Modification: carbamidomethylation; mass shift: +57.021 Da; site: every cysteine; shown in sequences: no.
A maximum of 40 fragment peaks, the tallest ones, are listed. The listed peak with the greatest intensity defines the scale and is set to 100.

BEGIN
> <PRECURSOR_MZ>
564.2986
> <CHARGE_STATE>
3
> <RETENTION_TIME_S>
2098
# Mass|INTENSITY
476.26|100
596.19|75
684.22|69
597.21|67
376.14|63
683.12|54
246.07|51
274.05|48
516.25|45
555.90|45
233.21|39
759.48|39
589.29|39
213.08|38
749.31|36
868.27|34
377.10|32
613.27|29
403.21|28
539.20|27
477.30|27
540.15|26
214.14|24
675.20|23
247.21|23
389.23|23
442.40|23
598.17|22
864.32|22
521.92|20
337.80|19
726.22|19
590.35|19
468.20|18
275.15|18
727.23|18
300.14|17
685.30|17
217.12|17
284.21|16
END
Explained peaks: {"389.23": "y3", "476.26": "y4", "589.29": "y5", "749.31": "y6", "864.32": "y7", "613.27": "b6", "726.22": "b7", "468.20": "b4-NH3", "539.20": "b5-NH3", "477.30": "y4 iso1", "590.35": "y5 iso1"}
Best candidate: KLENAGLTDCISTIR
Probability correct: 0.99
PTMs: only the fixed ones
Elemental formula: C70H123N21O25S
Monoisotopic mass: 1689.8720 Da
Precursor error: +1.2 ppm
Intensity explained: 26%
Bond coverage: 7 of 14
From protein: Uncharacterized transcriptional regulatory protein YvcP (yvcP, O06978)
Order not shown by the fragments: K1-G6, T13-R15

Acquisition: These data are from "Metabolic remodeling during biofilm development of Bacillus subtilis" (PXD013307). Sample: Bacillus subtilis subsp. subtilis NCIB 3610 = ATCC 6051 = DSM 10. Sample details: strain: NCIB 3610; material: pellicle biofilm cells; time: 28 h. The protein sample was treated with trypsin for digestion. Fragmentation by HCD. MS2 resolution: low (0.5 m/z tolerance).